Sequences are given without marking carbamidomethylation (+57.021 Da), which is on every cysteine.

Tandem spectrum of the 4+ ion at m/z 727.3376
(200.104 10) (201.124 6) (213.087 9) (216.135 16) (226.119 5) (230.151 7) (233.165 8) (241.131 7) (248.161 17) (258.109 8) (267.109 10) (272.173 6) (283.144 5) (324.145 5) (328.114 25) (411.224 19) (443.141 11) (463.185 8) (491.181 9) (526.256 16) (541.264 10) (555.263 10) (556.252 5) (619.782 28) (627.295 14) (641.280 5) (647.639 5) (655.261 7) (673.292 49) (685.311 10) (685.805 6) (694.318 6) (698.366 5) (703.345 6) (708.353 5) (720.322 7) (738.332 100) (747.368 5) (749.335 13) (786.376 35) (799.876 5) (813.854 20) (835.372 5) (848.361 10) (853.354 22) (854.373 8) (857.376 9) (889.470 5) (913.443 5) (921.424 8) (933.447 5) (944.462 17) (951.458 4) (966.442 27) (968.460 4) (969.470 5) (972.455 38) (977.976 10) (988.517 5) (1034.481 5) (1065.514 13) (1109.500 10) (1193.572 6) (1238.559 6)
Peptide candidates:
#1 TREGNDLWHEMQESKVIDPDDYTK, probability 0.99
Mods: none; Elemental formula: C124H188N34O45S; Calculated monoisotopic mass: 2905.3189 Da; Mass error: +0.8 ppm; Matched intensity: 75%; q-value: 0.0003; Species: Nitrospira moscoviensis; Order not fixed by the main ion series: T1-D6, T23-K24
Interpreted peaks: [(248.161, "y2"), (411.224, "y3"), (526.256, "y4"), (641.280, "y5"), (738.332, "y6"), (853.354, "y7"), (966.442, "y8"), (1065.514, "y9"), (673.292, "b6"), (786.376, "b7"), (972.455, "b8"), (555.263, "b9²⁺"), (1238.559, "b10"), (619.782, "b10²⁺"), (685.311, "b11²⁺"), (749.335, "b12²⁺"), (813.854, "b13²⁺"), (857.376, "b14²⁺"), (921.424, "b15²⁺"), (647.639, "b16³⁺"), (230.151, "y2-H2O"), (720.322, "y6-H2O"), (241.131, "b2-NH3"), (848.361, "b14-H2O²⁺"), (944.462, "a8"), (213.087, "int. DP"), (216.135, "int. SK"), (258.109, "int. QE"), (267.109, "int. HE"), (324.145, "int. WH"), (328.114, "int. DPD"), (443.141, "int. DPDD"), (491.181, "int. PDDY")]

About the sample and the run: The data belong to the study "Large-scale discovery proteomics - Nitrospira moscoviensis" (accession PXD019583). Organism(s): Nitrospira moscoviensis. Conditions of this sample: strain: M-1; genome: NZ_CP011801.1; material: cells; medium: NOB mineral salts medium with nitrite; setting: membrane bioreactor, steady state; extract: membrane protein fraction (DDM solubilised). The protein sample was treated with trypsin for digestion. The measurements were made on Q Exactive.